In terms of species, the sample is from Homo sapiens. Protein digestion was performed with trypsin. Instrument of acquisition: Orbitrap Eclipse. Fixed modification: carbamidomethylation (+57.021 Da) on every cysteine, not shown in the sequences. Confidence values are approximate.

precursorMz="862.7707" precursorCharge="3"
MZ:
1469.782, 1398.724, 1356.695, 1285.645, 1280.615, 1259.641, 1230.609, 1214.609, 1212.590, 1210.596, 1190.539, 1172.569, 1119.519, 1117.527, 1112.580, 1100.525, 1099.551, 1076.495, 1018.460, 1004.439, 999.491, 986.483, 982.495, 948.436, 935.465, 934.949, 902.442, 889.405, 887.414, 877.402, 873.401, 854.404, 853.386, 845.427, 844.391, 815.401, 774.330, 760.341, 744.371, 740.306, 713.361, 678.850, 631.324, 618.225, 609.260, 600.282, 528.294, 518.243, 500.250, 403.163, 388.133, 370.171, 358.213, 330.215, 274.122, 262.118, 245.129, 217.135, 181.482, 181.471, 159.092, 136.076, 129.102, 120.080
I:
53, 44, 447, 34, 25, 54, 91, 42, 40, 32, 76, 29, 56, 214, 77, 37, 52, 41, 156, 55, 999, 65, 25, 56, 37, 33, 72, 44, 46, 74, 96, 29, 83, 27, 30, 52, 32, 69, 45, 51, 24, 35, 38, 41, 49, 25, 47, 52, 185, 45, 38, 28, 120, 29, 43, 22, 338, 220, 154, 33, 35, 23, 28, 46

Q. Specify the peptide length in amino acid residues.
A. A total of 22 residues.

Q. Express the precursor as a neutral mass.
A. The neutral mass is 2585.290 Da, from (m/z − 1.00728) × 3.

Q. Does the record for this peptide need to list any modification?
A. None.

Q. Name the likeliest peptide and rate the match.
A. MIICLEEEVLPFIPSASEHMLK (confidence 99%)

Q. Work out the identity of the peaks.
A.
y4 528.294
y6 744.371
y7 815.401
y8 902.442
y9 999.491
y9++ 500.250
y10 1112.580
y11 1259.641
y12 1356.695
y12++ 678.850
y13 1469.782
b2 245.129
b3 358.213
b4 518.243
b5 631.324
b7 889.405
b8 1018.460
b9 1117.527
b10 1230.609
y1-H2O 129.102
b10-H2O 1212.590
a2 217.135
a3 330.215
IC internal 274.122
EEE internal 388.133
CLE internal 403.163
PSASEH internal 609.260
imm. F 120.080
Looks chimeric with: ERESLNASIVDAINQAADCWGIR/3 at m/z 863.42, with y7 877.402, b8 887.414, y8 948.436, y9 1076.495, y10 1190.539, b13 1398.724